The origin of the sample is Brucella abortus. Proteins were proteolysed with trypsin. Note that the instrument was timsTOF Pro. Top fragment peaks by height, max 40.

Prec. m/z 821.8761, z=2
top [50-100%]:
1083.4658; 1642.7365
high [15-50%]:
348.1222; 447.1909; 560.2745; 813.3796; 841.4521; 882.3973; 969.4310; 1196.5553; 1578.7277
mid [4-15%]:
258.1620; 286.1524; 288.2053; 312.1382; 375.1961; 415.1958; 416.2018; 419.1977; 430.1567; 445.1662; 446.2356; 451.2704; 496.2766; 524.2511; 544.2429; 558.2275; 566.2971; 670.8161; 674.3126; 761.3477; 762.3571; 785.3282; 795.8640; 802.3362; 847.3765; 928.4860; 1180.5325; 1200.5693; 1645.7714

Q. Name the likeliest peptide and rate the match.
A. M[Oxidation]AEVLNSSNDDYIR
ID confidence: high
Competing matches: none found

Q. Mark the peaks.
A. 288.2053 y2; 348.1222 b3; 419.1977 a4; 447.1909 b4; 451.2704 y3; 496.2766 b5-CH4SO; 560.2745 b5; 566.2971 y4; 674.3126 b6; 761.3477 b7; 882.3973 y7; 969.4310 y8; 1083.4658 y9; 1196.5553 y10; 1642.7365 prec
Further peaks fit a co-eluting peptide: VWEEGNSPALNAEAR, charge 2, m/z 821.90; its peaks: 375.1961 y3; 415.1958 b3; 446.2356 y4; 544.2429 b4; 802.3362 b7; 841.4521 y8; 928.4860 y9